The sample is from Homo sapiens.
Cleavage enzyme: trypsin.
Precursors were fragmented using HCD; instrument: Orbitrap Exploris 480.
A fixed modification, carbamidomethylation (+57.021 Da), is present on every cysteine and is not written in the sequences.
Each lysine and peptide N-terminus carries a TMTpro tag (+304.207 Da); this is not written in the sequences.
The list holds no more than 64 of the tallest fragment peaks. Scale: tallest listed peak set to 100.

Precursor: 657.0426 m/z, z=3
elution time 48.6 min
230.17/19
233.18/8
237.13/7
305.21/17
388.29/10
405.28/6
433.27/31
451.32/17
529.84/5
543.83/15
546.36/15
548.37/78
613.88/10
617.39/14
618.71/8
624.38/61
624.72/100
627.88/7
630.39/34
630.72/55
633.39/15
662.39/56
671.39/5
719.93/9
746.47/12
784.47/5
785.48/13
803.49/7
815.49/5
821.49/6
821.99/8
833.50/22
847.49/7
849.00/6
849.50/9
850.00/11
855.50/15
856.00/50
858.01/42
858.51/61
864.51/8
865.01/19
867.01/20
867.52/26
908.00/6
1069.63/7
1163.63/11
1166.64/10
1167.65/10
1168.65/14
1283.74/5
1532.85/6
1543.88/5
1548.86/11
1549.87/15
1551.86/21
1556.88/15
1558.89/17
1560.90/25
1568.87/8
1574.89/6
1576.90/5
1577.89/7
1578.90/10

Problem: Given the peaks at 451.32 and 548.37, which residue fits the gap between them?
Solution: It works out to 97.05, which fits proline (P) (residue mass 97.05).

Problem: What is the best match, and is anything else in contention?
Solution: QLSLSPRPAS[Phospho]PK
How sure: 99%

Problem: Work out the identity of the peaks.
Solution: 451.32 y1 | 548.37 y2 | 433.27 b1 | 546.36 b2 | 633.39 b3 | 746.47 b4 | 833.50 b5 | 543.83 b7++ | 627.88 b9++ | 617.39 y3-H3PO4 | 785.48 y5-H3PO4 | 815.49 b5-H2O | 1069.63 b7-NH3 | 662.39 b10-H3PO4++ | 405.28 a1 | 624.38 prec-H3PO4+++ | 305.21 whole tag | 624.72 prec-H3PO4+++ isotope